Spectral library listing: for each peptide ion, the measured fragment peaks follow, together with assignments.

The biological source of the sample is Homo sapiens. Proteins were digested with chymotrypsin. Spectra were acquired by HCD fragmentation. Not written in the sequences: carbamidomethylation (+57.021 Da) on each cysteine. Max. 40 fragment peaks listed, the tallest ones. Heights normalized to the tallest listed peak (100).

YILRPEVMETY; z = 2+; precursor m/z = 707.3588
1. 1131.589 100 <b9+>
2. 283.130 70 <y2+>
3. 182.082 64 <y1+>
4. 1002.546 64 <b8+>
5. 871.506 64 <b7+>
6. 136.076 36 <immonium Y>
7. 249.160 35 <a2+>
8. 772.437 34 <b6+>
9. 1103.594 28 <a9+>
10. 229.155 25
11. 568.833 20
12. 1232.637 20 <b10+>
13. 546.341 20 <b4+>
14. 974.551 18 <a8+>
15. 1137.563 18 <y9+>
16. 577.839 17
17. 165.055 15
18. 277.155 13 <b2+>
19. 265.119 13 <y2-H2O+>
20. 1039.417 12
21. 855.441 12
22. 1186.486 11
23. 376.151 10
24. 261.091 10 <int ME>
25. 566.299 9 <b9++>
26. 1204.642 9 <a10+>
27. 843.511 8 <a7+>
28. 247.112 8
29. 213.088 8 <int ET-H2O>
30. 227.103 8 <int PE>
31. 1214.626 8 <b10-H2O+>
32. 501.777 7 <b8++>
33. 237.124 7
34. 362.139 7 <int MET>
35. 616.823 7 <b10++>
36. 326.172 6 <int PEV>
37. 231.098 6 <int ET>
38. 394.162 6 <y3-H2O+>
39. 1119.553 6 <y9-H2O+>
40. 1154.669 6
Conf.: 0.99